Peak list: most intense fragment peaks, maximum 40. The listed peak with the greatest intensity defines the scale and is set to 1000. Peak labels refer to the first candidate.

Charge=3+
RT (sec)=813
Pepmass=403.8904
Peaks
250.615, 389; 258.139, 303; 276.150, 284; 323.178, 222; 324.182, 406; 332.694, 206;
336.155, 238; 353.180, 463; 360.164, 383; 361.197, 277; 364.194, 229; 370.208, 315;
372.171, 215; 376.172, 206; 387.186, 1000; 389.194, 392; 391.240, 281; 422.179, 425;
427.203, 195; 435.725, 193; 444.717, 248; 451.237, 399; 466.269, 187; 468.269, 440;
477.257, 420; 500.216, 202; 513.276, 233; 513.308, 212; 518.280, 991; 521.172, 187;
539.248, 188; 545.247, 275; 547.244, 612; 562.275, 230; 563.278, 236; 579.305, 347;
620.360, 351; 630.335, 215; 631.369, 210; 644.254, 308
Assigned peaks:
258.139,y2-H2O
276.150,y2
323.178,b2
370.208,QQL internal
387.186,y3-H2O
435.725,y7-NH3++
451.237,b3
518.280,y4
562.275,b4-NH3
579.305,b4
631.369,y5
Sequences that fit: {"(cam)-KHQQLLEEK": 0.25, "KH(cam)QQLLEEK": 0.15}
Precursor neutral mass: 1208.649 Da

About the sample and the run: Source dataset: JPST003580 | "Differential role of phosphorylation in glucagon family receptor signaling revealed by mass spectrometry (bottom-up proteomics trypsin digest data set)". Taxonomy: Homo sapiens. Sample details: strain: FreeStyle 293-F; material: cells; treatment: glucagon (1-29); dose: 1 µM; time: 10 min. Proteolysis was carried out with trypsin.